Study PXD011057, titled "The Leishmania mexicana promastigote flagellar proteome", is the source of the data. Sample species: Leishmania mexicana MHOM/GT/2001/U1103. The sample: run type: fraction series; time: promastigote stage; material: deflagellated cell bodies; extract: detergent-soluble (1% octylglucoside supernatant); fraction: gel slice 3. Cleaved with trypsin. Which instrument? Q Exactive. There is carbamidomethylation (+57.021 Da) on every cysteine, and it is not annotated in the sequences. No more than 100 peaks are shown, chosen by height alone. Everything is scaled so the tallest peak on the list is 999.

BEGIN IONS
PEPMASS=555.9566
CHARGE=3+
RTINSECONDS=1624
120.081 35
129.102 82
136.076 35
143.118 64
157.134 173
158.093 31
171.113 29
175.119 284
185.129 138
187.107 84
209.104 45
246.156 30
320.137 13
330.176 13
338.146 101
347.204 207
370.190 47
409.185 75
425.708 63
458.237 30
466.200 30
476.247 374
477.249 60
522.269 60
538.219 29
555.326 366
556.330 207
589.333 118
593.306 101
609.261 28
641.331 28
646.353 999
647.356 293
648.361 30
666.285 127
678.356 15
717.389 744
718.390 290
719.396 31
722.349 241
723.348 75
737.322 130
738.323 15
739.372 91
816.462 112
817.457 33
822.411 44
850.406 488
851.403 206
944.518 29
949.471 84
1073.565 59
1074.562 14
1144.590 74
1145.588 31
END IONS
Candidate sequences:
1. LAAEHAEQVAGLETAR - confident, 99%
Molecular formula: C70H116N22O25 | Monoisotopic mass: 1664.8482 Da | Precursor error: -0.1 ppm | Explained intensity: 81% | Observed mass: 1664.848 Da
Annotated peaks: 175.119 -> y1, 246.156 -> y2, 347.204 -> y3, 476.247 -> y4, 589.333 -> y5, 646.353 -> y6, 717.389 -> y7, 816.462 -> y8, 944.518 -> y9, 1073.565 -> y10, 1144.590 -> y11, 641.331 -> y12 2+, 185.129 -> b2, 522.269 -> b5, 593.306 -> b6, 722.349 -> b7, 850.406 -> b8, 425.708 -> b8 2+, 949.471 -> b9, 158.093 -> y1-NH3, 330.176 -> y3-NH3, 458.237 -> y4-H2O, 157.134 -> a2, 822.411 -> a8, 143.118 -> int. VA-CO, 171.113 -> int. VA, 209.104 -> int. HA, 320.137 -> int. AEH-H2O, 338.146 -> int. AEH, 409.185 -> int. AAEH, 477.249 -> y4 M+1, 647.356 -> y6 M+1, 648.361 -> y6 M+2, 718.390 -> y7 M+1, 719.396 -> y7 M+2, 723.348 -> b7 M+1, 851.403 -> b8 M+1, 1074.562 -> y10 M+1, 1145.588 -> y11 M+1